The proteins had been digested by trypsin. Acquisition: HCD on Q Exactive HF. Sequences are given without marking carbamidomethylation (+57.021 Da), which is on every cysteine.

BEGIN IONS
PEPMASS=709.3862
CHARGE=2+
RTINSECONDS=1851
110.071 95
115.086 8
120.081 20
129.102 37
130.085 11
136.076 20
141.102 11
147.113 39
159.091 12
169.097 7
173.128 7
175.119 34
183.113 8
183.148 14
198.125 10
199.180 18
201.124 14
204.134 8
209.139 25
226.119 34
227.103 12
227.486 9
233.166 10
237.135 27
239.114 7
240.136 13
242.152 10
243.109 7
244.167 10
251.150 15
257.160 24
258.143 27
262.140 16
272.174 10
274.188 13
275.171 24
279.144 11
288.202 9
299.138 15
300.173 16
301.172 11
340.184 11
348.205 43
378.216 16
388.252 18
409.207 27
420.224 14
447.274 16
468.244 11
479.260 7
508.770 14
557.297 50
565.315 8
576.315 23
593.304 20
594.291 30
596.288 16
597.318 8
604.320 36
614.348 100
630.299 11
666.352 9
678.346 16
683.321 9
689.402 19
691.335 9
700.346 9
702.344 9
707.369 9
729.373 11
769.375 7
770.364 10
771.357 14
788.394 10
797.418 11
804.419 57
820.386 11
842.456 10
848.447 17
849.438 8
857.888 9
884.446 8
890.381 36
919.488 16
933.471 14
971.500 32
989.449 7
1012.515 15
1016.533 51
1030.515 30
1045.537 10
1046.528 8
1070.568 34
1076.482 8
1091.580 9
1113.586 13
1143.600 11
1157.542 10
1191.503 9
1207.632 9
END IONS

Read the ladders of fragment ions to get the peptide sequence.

The neutral mass of the precursor (m/z 709.3862, 2+) is 1416.758 Da.

y ions, from the C-terminus, starting at water plus a proton (19.018):
y1 147.113: +128.095 = K
y2 275.171: +128.058 = Q
y3 388.252: +113.081 = L/I
y5 614.348: +226.096 = a mass that would fit E + P
y6 729.373: +115.025 = D
y7 842.456: +113.083 = L/I
y8 971.500: +129.044 = E
y9 1070.568: +99.068 = V
y10 1207.632: +137.064 = H
From the final y ion to the full peptide (MH+): 210.13 = a mass that would fit L/I + P

b series, read from the N-terminus, starting from a proton (1.007):
b? 348.205: +347.198 = an unread stretch
b? 447.274: +99.069 = V
b? 576.315: +129.041 = E
b? 689.402: +113.087 = L/I
b? 804.419: +115.017 = D
b? 1030.515: +226.096 = a mass that would fit E + P
b? 1143.600: +113.085 = L/I
From the last b ion to the whole peptide (MH+, less water): 256.15 = a mass that would fit K + Q

Putting the steps together: [210.13 Da]HVELD[226.096 Da]LQK. This is not a full sequence. L = Leu or Ile.

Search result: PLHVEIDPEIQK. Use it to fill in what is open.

The gap of 210.13 is PL, calculated 210.137.
The gap of 226.096 is PE, calculated 226.095.
Calculated mass 1416.761 Da; observed 1416.758 Da.

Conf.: 0.99
Peak assignments:
m/z 147.113: y1+
m/z 275.171: y2+
m/z 388.252: y3+
m/z 614.348: y5+
m/z 729.373: y6+
m/z 842.456: y7+
m/z 971.500: y8+
m/z 1070.568: y9+
m/z 1207.632: y10+
m/z 604.320: y10++
m/z 348.205: b3+
m/z 447.274: b4+
m/z 576.315: b5+
m/z 689.402: b6+
m/z 804.419: b7+
m/z 1030.515: b9+
m/z 1143.600: b10+
m/z 129.102: y1-H2O+
m/z 130.085: y1-NH3+
m/z 257.160: y2-H2O+
m/z 258.143: y2-NH3+
m/z 597.318: y5-NH3+
m/z 1012.515: b9-H2O+
m/z 183.148: a2+
m/z 340.184: internal PEI
m/z 468.244: internal PEIQ
m/z 479.260: internal LHVE
m/z 110.071: immonium H